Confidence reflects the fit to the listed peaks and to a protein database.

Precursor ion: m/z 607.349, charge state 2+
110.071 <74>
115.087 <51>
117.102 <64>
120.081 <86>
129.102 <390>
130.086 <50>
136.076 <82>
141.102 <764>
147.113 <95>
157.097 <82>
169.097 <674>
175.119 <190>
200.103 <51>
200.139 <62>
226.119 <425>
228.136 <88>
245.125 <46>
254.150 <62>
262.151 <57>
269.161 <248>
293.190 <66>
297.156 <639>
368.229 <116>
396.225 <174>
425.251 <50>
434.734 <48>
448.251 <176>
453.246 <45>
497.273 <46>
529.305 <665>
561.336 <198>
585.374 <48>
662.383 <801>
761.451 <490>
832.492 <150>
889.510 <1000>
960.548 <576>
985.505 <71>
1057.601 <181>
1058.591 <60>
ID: GVPAGAVTLSVSR
Confidence in the match: 99%
PTMs: none
Molecular formula: C52H92N16O17
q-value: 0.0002
From protein: Transthyretin (ttr, A0A1S3KJI0)
Residues: 44-56
Taxon: Salmo salar
Fragment annotation: a2 129.102, int. PA-CO 141.102, b2 157.097, int. PA 169.097, y1 175.119, int. AGA 200.103, int. PAG 226.119, int. GAV 228.136, y2-NH3 245.125, b3 254.150, y2 262.151, int. PAGA 297.156, int. PAGAV 396.225, a6 425.251, y4 448.251, b6 453.246, int. PAGAVT 497.273, y11²⁺ 529.305, y5 561.336, y6 662.383, y7 761.451, y8 832.492, y9 889.510, y10 960.548, y11 1057.601

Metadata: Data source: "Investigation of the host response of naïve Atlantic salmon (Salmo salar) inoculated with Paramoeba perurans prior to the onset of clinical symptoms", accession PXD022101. Organism(s): Salmo salar. Recorded for this sample: material: blood serum. Digestion enzyme: trypsin. The fragmentation method was HCD, and the measurements were made on Q Exactive.